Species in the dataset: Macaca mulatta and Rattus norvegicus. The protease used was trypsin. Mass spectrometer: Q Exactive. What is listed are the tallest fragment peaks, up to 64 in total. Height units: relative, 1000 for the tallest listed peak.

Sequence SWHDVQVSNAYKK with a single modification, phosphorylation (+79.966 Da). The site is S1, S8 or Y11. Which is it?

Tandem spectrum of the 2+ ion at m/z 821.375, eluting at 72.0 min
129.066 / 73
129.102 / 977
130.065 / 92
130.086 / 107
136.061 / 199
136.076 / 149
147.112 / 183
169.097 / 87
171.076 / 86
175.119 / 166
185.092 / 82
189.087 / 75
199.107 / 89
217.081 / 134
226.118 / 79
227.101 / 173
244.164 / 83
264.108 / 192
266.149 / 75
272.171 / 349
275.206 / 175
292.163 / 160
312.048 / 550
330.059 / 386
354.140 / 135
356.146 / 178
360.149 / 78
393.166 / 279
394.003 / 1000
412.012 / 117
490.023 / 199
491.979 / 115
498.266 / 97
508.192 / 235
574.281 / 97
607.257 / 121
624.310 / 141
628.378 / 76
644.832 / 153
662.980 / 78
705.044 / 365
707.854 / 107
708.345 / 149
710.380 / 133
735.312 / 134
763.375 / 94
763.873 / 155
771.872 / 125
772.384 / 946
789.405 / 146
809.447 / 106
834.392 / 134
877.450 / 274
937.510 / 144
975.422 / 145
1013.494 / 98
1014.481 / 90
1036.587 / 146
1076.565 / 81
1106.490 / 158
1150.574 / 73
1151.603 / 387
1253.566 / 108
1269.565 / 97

The site is S1: S[Phospho]WHDVQVSNAYKK. The ions y11(2+) at 644.832, y8 at 937.510 and y10 at 1151.603 fit S1 and not S8. The evidence from y11(2+) at 644.832, y8 at 937.510 and y10 at 1151.603 fits S1 and not Y11.

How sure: 0.99
Fragment ions: y1-H2O (129.102), y1-NH3 (130.086), imm. Y (136.076), y1 (147.112), y2 (275.206), b3-H3PO4 (393.166), b4-H3PO4 (508.192), b5-H3PO4 (607.257), y11(2+) (644.832), y6 (710.380), b6-H3PO4 (735.312), precursor-H3PO4(2+) (772.384), y7 (809.447), b7-H3PO4 (834.392), y8 (937.510), b10-H3PO4 (1106.490), y10 (1151.603), b11-H3PO4 (1269.565)